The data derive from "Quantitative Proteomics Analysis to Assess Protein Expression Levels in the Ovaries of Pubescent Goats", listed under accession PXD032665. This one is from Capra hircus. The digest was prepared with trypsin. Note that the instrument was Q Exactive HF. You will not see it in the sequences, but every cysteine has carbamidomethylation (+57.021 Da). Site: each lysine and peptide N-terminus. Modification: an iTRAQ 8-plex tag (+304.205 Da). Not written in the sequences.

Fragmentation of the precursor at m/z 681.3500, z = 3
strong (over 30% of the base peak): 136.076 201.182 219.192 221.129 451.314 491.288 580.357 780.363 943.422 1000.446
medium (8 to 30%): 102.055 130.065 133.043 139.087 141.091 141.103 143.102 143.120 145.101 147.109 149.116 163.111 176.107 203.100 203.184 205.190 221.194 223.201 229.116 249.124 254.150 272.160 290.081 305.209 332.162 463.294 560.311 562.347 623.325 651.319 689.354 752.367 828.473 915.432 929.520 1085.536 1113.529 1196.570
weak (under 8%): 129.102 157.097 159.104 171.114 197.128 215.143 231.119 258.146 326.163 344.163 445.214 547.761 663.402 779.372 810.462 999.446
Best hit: WCEYGLTFTEK (confidence 99%)
Mods: only the fixed ones
Formula: C80[13C]14H140N20[15N]2O26S
Theoretical neutral mass: 2041.0440 Da
Mass error: -7.8 ppm
Matched intensity: 65%
Bonds covered: 9 of 10
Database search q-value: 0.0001
Residues the ladder does not order: F8-T9
Peaks accounted for: 102.06 [Imm-E], 133.04 [Imm-C(cam)], 136.08 [Imm-Y], 171.11 [int GL], 221.13 [int TF-CO], 249.12 [int TF], 254.15 [int GLT-H2O], 272.16 [int GLT], 290.08 [int CE], 305.21 [tag ion], 451.31 [y1], 463.29 [a1], 491.29 [b1], 562.35 [y2-H2O], 580.36 [y2], 623.33 [a2], 651.32 [b2], 752.37 [a3], 780.36 [b3], 810.46 [y4-H2O], 828.47 [y4], 915.43 [a4], 929.52 [y5], 943.42 [b4], 1000.45 [b5], 1085.54 [a6], 1113.53 [b6], 1196.57 [b7-H2O]